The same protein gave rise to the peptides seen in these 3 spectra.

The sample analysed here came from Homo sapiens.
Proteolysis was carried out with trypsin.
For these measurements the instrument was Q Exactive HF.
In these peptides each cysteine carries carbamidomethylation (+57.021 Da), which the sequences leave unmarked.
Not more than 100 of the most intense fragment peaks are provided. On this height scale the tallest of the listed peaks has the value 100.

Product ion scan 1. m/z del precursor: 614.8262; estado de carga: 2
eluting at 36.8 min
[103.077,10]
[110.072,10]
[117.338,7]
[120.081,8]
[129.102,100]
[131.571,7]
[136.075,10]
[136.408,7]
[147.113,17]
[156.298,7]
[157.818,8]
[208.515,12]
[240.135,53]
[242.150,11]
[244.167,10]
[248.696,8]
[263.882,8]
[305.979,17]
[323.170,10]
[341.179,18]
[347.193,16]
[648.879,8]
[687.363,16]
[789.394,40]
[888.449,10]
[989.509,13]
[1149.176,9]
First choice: (pyro)-QKTVAELEAEK
Reliability: near certain, 99%
Peaks accounted for:
y1+: 147.11
y3+: 347.19
y7+: 789.39
y9+: 989.51
b2+: 240.14
b3+: 341.18
y1-H2O+: 129.10
b3-H2O+: 323.17

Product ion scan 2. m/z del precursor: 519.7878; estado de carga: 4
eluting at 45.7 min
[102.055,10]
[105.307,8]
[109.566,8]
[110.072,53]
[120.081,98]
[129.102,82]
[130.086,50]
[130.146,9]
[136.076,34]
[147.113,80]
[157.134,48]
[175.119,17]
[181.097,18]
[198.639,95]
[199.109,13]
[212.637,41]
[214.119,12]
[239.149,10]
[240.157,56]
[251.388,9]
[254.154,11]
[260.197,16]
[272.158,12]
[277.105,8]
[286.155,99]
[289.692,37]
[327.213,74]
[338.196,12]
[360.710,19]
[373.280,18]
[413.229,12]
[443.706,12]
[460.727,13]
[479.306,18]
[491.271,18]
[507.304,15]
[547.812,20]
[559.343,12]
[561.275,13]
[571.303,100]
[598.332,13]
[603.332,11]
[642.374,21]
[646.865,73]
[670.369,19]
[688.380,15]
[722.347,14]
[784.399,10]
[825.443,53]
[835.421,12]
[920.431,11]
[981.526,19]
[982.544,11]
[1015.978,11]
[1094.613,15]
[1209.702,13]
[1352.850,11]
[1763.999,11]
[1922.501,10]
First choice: VRAPM(ox)VNPTLGVHEADLLK
Reliability: near certain, 99%
Peaks accounted for:
y1+: 147.11
y2+: 260.20
y3+: 373.28
y5+: 559.34
y6+: 688.38
y7+: 825.44
y7++: 413.23
y9+: 981.53
y9++: 491.27
y10+: 1094.61
y10++: 547.81
y11++: 598.33
y12++: 646.87
b3+: 327.21
b4++: 212.64
b5+: 571.30
b5++: 286.16
b6+: 670.37
b7+: 784.40
y1-H2O+: 129.10
y1-NH3+: 130.09
b2-NH3+: 239.15
b2-NH3++: 120.08
b5-CH4SO+: 507.30
a6+: 642.37
int. PT-H2O: 181.10
int. PT: 199.11
int. VN: 214.12
int. TLG: 272.16
imm E: 102.06
imm H: 110.07

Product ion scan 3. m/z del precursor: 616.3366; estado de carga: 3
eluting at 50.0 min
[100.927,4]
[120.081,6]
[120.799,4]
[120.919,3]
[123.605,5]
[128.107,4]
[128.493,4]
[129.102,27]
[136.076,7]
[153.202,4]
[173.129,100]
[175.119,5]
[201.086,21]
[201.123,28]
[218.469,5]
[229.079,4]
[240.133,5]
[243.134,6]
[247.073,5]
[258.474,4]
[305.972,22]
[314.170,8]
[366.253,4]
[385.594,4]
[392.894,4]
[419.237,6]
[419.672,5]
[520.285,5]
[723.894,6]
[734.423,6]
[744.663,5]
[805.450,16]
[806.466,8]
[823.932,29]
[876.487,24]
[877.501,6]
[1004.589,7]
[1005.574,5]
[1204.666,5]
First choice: TVAELEAEKAATITPFR
Reliability: near certain, 99%
Peaks accounted for:
y1+: 175.12
y3+: 419.24
y4+: 520.29
y6+: 734.42
y7+: 805.45
y8+: 876.49
y9+: 1004.59
y11+: 1204.67
y13++: 723.89
y15++: 823.93
b2+: 201.12
a2+: 173.13
int. AE: 201.09
int. EL: 243.13
int. AEL: 314.17
imm F: 120.08

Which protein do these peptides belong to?
NAD(P) transhydrogenase, mitochondrial (NNT, Q13423).

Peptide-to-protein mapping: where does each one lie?
VRAPMVNPTLGVHEADLLK (128-146), QKTVAELEAEK (452-462), TVAELEAEKAATITPFR (454-470).

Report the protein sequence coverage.
38 of the 1086 residues, or 3%.